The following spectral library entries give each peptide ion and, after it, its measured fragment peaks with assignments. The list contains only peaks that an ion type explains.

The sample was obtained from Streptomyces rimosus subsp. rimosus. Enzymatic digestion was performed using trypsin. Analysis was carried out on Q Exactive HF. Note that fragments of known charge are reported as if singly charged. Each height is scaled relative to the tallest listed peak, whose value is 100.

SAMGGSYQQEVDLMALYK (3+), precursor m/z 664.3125
147.113|28 = y(1)
159.076|35 = b(2)
310.177|37 = y(2)
423.262|20 = y(3)
494.297|37 = y(4)
625.342|37 = y(5)
738.424|33 = y(6)
853.455|100 = y(7)
952.523|50 = y(8)
Estimated probability: 0.99

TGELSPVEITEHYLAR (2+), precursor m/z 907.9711
136.075|6 = Y immonium
159.076|10 = b(2)
169.134|9 = internal PV-CO
175.120|10 = y(1)
185.129|6 = internal LA
187.071|3 = internal GE
197.129|7 = internal PV
201.124|4 = internal LS
215.139|3 = internal IT
243.134|3 = internal EL
246.156|3 = y(2)
270.108|3 = b(3)-H2O
288.120|23 = b(3)
300.156|4 = internal GEL
326.172|7 = internal PVE
359.241|3 = y(3)
401.207|4 = b(4)
413.203|2 = internal SPVE
470.231|4 = b(5)-H2O
488.234|4 = b(5)
522.308|5 = y(4)
566.293|2 = y(9)++
659.366|9 = y(5)
788.408|6 = y(6)
889.457|19 = y(7)
1002.545|15 = y(8)
1131.582|23 = y(9)
1230.659|4 = y(10)
1327.706|100 = y(11)
1414.740|32 = y(12)
1527.812|3 = y(13)
Estimated probability: 0.99

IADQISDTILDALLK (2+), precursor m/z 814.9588
129.103|3 = y(1)-H2O
130.087|3 = y(1)-NH3
147.113|7 = y(1)
157.134|18 = a(2)
185.129|28 = b(2)
187.072|5 = internal AD
214.155|4 = internal QI-CO
227.176|2 = internal IL
242.150|3 = internal QI
244.093|35 = internal DQ
260.197|8 = y(2)
300.156|20 = b(3)
304.115|2 = internal SDT
315.130|25 = internal ADQ
357.177|8 = internal DQI
373.281|7 = y(3)
400.220|8 = a(4)
411.187|4 = b(4)-NH3
413.240|6 = internal ILDA
417.198|4 = internal ISDT
428.215|34 = b(4)
444.319|17 = y(4)
513.306|6 = a(5)
541.299|7 = b(5)
559.346|12 = y(5)
672.430|17 = y(6)
785.516|9 = y(7)
826.389|2 = b(8)-H2O
886.565|15 = y(8)
1001.590|19 = y(9)
1070.608|6 = y(10)-H2O
1088.621|100 = y(10)
1183.692|3 = y(11)-H2O
1201.705|32 = y(11)
1311.758|5 = y(12)-H2O
1312.741|5 = y(12)-NH3
1329.761|3 = y(12)
1444.792|11 = y(13)
1515.829|5 = y(14)
Estimated probability: 0.99

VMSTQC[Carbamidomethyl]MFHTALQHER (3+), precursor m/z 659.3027
175.120|28 = y(1)
203.122|80 = a(2)
231.117|19 = b(2)
333.177|20 = y(5)-NH3++
441.222|13 = y(3)
569.279|15 = y(4)
682.365|12 = y(5)
753.409|38 = y(6)
854.453|51 = y(7)
991.509|57 = y(8)
1138.580|33 = y(9)
1269.617|18 = y(10)
1429.644|14 = y(11)
1535.702|17 = b(13)
1540.693|24 = y(12)-NH3
1658.767|24 = y(13)
1727.773|29 = y(14)-H2O
1745.789|100 = y(14)
1858.829|13 = y(15)-H2O
1876.827|25 = y(15)
Estimated probability: 0.99

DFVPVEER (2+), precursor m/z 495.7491
70.066|69 = P immonium
72.082|73 = V immonium
84.045|9 = E-H2O immonium
102.055|6 = E immonium
112.087|6 = R-NH3 immonium
120.082|11 = F immonium
158.093|7 = y(1)-NH3
175.120|48 = y(1)
235.108|65 = a(2)
263.104|48 = b(2)
532.275|5 = y(4)
629.327|100 = y(5)
728.393|6 = y(6)
Estimated probability: 0.99

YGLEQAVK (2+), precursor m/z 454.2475
72.082|61 = V immonium
84.045|5 = E-H2O immonium
84.082|22 = K-NH3 immonium
86.097|92 = L/I immonium
101.072|6 = Q immonium
102.056|7 = E immonium
129.103|22 = y(1)-H2O
130.087|14 = y(1)-NH3
136.076|100 = Y immonium
143.118|7 = internal GL-CO
147.113|25 = y(1)
171.113|8 = internal GL
193.098|6 = a(2)
221.093|8 = b(2)
246.182|6 = y(2)
317.219|13 = y(3)
445.280|4 = y(4)
574.323|9 = y(5)
687.405|6 = y(6)
744.425|23 = y(7)
Estimated probability: 0.99